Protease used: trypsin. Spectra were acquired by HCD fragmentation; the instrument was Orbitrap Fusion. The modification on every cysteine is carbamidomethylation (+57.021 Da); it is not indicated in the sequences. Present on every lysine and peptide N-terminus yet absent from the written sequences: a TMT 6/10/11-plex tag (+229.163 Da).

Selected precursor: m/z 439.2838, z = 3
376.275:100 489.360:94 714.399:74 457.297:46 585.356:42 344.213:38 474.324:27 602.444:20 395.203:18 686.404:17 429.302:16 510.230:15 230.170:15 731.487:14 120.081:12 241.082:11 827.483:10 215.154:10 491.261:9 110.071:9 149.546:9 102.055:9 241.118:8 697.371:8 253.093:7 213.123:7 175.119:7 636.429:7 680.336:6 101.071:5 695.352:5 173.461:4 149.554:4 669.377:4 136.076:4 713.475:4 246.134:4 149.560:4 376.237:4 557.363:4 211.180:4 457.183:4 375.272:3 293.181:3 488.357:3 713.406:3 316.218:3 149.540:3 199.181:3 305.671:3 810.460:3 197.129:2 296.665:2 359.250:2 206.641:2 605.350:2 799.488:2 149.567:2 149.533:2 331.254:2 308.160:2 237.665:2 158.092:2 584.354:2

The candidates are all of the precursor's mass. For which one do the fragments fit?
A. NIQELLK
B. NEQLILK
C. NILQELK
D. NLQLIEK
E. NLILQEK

NIQELLK, choice A. Matched b and y fragment ions: 9 for A, 6 for B, 5 for C, 5 for D and 3 for E.

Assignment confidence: 99%
Ion assignments:
101.071 Q immonium
102.055 E immonium
230.170 tag ion
316.218 a1
344.213 b1
359.250 y1-NH3
376.275 y1
429.302 a2
457.297 b2
489.360 y2
557.363 a3
585.356 b3
602.444 y3
686.404 a4
697.371 b4-NH3
713.475 y4-H2O
714.399 b4
731.487 y4
799.488 a5
810.460 b5-NH3
827.483 b5